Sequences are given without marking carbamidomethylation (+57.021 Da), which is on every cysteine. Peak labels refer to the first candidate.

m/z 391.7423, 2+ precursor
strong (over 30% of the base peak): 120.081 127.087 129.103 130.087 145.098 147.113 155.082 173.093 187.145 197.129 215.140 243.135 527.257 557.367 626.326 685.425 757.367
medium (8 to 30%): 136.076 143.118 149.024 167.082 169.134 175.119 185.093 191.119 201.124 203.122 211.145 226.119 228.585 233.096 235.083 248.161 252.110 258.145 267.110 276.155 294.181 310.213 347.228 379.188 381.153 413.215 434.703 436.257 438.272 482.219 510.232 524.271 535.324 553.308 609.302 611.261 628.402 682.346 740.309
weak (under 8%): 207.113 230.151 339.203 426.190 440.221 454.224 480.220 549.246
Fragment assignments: {"a2": 127.09, "y1-H2O": 129.10, "y1-NH3": 130.09, "y1": 147.11, "b2": 155.08, "b3": 226.12, "y2-H2O": 230.15, "y2": 248.16, "int PLV": 310.21, "int GAPL": 339.20, "y3": 347.23, "b5": 436.26, "b6": 535.32, "y5": 557.37, "y6": 628.40, "y7": 685.43}
ID: PGAPLVTK - 99%
Modified residues: none
Formula: C36H63N9O10
Theoretical neutral mass: 781.4698 Da
Precursor mass error: +0.3 ppm
Matched intensity: 29%
Bond coverage: 6 of 7
From protein: Nck-associated protein 5-like (NCKAP5L, Q9HCH0)
Order not shown by the fragments: P4-L5

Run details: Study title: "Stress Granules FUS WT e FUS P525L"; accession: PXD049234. The material is from Homo sapiens. Experimental condition: material: stress granule immunoprecipitate; genotype: FUS wild type; treatment: anti-GFP pull-down (GFP-G3BP1); stress: sodium arsenite 0.5 mM. Digestion enzyme: trypsin. The instrument in this experiment was Orbitrap Exploris 480; ions were fragmented by HCD.